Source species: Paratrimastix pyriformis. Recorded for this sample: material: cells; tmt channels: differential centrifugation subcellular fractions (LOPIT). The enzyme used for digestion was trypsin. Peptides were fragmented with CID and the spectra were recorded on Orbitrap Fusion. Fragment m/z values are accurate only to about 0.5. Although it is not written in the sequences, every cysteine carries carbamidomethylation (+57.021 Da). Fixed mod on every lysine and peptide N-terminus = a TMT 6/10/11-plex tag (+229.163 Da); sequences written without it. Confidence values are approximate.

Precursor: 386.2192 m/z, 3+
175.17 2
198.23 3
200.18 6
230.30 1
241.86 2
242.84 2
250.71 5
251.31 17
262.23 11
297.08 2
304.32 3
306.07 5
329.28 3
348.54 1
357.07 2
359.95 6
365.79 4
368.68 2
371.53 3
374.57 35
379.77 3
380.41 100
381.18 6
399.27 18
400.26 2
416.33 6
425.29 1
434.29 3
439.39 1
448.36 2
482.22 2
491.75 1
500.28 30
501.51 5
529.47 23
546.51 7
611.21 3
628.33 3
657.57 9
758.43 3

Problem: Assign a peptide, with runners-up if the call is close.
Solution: WLQTHSR
P(correct): 0.99

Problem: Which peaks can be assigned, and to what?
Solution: 175.17: y1, 200.18: y3^2+, 250.71: y4^2+, 262.23: y2, 379.77: b4^2+, 399.27: y3, 400.26: y3 isotope, 416.33: b1, 448.36: b5^2+, 500.28: y4, 529.47: b2, 628.33: y5, 657.57: b3, 758.43: b4

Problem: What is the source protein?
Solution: Small nuclear ribonucleoprotein E (PAPYR_3546, A0ABQ8US44), residues 11 to 17.

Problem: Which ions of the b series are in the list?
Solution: b1, b2, b3, b4 and b5.

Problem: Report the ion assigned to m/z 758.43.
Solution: m/z 758.43 is labelled b4, which refers to the first 4 residues (WLQT), charge 1+.